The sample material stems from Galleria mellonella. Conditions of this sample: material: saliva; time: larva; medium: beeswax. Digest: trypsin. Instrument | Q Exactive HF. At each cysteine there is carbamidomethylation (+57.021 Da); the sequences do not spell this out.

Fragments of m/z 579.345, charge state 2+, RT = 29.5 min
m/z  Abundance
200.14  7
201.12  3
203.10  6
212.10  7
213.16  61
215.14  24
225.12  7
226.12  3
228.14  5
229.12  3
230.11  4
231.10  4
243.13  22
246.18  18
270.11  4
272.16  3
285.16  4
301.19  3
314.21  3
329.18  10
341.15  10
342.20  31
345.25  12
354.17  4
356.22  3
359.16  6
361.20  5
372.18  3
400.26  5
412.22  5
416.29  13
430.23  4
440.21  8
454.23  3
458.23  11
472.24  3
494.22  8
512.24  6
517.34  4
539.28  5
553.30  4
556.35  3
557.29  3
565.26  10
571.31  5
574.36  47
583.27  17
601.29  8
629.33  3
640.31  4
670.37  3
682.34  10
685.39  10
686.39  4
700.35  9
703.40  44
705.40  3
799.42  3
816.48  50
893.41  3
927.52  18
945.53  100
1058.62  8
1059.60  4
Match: VIELEGTAVVK
Confidence in the match: 0.99
PTMs: none | Matched intensity: 71% | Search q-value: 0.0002 | Precursor neutral mass: 1156.675 Da | Order not fixed by the main ion series: V10-K11
Identified fragments: 212.10: internal-GTA-H2O, 213.16: b2+, 215.14: internal-IE-CO, 225.12: internal-IE-H2O, 230.11: internal-GTA, 243.13: internal-IE, 246.18: y2+, 272.16: internal-TAV, 314.21: a3+, 329.18: internal-GTAV, 342.20: b3+, 345.25: y3+, 354.17: internal-ELE-H2O, 356.22: internal-IEL, 359.16: internal-EGTA, 372.18: internal-ELE, 416.29: y4+, 517.34: y5+, 556.35: y6-H2O+, 574.36: y6+, 685.39: y7-H2O+, 703.40: y7+, 816.48: y8+, 927.52: y9-H2O+, 945.53: y9+, 1058.62: y10+